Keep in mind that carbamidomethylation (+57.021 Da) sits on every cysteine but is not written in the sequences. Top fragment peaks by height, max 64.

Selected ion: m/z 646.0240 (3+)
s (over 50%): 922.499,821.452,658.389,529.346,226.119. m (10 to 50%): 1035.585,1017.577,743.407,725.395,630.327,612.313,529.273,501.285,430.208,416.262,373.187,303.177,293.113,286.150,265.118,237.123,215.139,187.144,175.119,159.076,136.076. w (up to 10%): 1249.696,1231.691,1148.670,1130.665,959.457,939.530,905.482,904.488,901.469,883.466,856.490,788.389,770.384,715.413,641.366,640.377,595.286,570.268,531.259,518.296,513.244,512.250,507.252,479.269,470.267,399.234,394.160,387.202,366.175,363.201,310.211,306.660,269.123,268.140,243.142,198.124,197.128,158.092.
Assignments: 175.12 y1 +R, 303.18 y2 +Q, 416.26 y3 +L, 529.35 y4 +L, 658.39 y5 +E, 821.45 y6 +Y, 922.50 y7 +T, 1035.59 y8 +L, 518.30 y8^2, 1148.67 y9 +L, 159.08 b2 +SA, 531.26 b5 +PQF, 788.39 b8 +GVT, 158.09 y1-17, 286.15 y2-17, 399.23 y3-17, 640.38 y5-18, 641.37 y5-17, 904.49 y7-18, 1017.58 y8-18, 1130.67 y9-18, 366.18 b4-18, 513.24 b5-18, 570.27 b6-18, 770.38 b8-18, 883.47 b9-18, 187.14 TL-28 internal, 197.13 TL-18 internal, 198.12 PQ-28 internal, 215.14 TL internal, 226.12 PQ internal, 237.12 TY-28 internal, 265.12 TY internal, 293.11 YE internal, 373.19 PQF internal, 394.16 TYE internal, 430.21 PQFG internal, 529.27 PQFGV internal, 630.33 PQFGVT internal, 136.08 imm. Y
Possible identities:
  SAPQFGVTLLTYELLQR [0.99]
Modified residues: none; Molecular formula: C89H142N22O26; Bond coverage: 11 of 16; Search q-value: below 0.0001; From protein: EF-hand domain-containing protein (DPMN_031890, A0A9D4RIF1); Protein positions: 624-640; Taxon: Dreissena polymorpha; Precursor neutral mass: 1935.050 Da

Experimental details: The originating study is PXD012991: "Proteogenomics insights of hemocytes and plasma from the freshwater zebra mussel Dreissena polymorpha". The sample material stems from Dreissena polymorpha. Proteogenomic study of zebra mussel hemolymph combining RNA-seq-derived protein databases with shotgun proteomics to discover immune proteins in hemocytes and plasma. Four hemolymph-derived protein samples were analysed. Cleavage enzyme: trypsin. What were the spectra measured on? Q Exactive.